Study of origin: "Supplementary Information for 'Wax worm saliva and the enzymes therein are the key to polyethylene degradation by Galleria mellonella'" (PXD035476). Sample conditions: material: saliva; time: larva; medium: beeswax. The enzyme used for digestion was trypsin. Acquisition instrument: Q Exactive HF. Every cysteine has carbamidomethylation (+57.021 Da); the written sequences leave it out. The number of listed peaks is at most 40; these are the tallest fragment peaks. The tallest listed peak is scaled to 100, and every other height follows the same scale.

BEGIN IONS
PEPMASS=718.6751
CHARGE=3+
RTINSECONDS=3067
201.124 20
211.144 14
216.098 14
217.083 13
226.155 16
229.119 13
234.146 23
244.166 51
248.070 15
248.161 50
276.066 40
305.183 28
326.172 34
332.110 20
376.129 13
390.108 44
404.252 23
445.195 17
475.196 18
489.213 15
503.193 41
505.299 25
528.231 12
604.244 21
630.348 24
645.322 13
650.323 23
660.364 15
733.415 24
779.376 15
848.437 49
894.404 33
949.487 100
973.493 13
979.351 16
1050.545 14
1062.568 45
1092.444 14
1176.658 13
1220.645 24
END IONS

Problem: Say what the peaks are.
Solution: y2+ +SK 234.146, y3+ +A 305.183, y4+ +V 404.252, y5+ +T 505.299, y7+ +DI 733.415, y8+ +D 848.437, y9+ +T 949.487, y10+ +L 1062.568, b2+ +DC 276.066, b3+ +N 390.108, b4+ +I 503.193, b5+ +T 604.244, b9+ 1092.444, a2+ 248.070, a4+ 475.196, int. TV 201.124, int. SQ 216.098, int. TD 217.083, int. DI 229.119, int. TDD 332.110, int. CSQ 376.129, int. LTDD 445.195, int. CNIT 489.213

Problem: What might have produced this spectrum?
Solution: DCNITCSQLLTDDITVASK (prob. 99%)

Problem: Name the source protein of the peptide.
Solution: Lysozyme (P82174), residues 71 to 89; the same sequence is also encoded elsewhere (other genes: 1).

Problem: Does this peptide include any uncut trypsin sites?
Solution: No.